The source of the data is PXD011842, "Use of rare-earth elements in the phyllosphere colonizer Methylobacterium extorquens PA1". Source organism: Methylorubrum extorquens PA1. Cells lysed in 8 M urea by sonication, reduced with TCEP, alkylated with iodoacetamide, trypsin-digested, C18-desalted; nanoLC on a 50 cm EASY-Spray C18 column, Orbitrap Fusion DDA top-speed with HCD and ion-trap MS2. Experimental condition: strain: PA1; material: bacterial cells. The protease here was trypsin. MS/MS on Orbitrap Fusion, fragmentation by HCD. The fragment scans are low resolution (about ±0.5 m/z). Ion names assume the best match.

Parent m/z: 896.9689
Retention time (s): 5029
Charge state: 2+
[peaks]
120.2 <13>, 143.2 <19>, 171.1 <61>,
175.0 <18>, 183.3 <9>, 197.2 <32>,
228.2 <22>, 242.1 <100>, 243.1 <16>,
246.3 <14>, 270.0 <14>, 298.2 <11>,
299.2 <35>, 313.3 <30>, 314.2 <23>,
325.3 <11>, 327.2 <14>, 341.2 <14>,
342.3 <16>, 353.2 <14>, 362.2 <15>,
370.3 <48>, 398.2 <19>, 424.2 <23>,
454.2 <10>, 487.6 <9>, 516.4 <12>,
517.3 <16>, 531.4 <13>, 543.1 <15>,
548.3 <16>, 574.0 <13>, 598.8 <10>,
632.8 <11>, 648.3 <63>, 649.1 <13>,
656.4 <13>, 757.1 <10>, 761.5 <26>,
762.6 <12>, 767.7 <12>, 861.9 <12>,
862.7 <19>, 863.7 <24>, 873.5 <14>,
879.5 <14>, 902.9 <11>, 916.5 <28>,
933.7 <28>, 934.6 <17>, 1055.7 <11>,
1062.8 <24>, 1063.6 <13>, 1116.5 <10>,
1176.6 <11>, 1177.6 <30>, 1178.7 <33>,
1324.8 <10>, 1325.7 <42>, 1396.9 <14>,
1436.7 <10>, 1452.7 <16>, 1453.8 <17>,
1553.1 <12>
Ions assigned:
* 242.1 = b3
* 648.3 = y6
* 171.1 = b2
* 370.3 = a5
* 1177.6 = y11
* 313.3 = a4
* 933.7 = y9
* 916.5 = y9-NH3
* 761.5 = y7
* 1062.8 = y10
* 228.2 = y2-H2O
* 143.2 = a2
* 862.7 = y8
* 398.2 = b5
* 175.0 = y1
* 934.6 = y9 isotope
* 1453.8 = y14 isotope
* 1452.7 = y14
* 342.3 = y3-NH3
* 246.3 = y2
* 341.2 = b4
* 120.2 = immonium F
* 1063.6 = y10 isotope
* 762.6 = y7 isotope
* 1324.8 = y12
Best candidate: VAAVGAFDEATITGMIAR
Conf.: 0.99
Other candidates: none close
PTMs: none | Bonds covered: 13 of 17 | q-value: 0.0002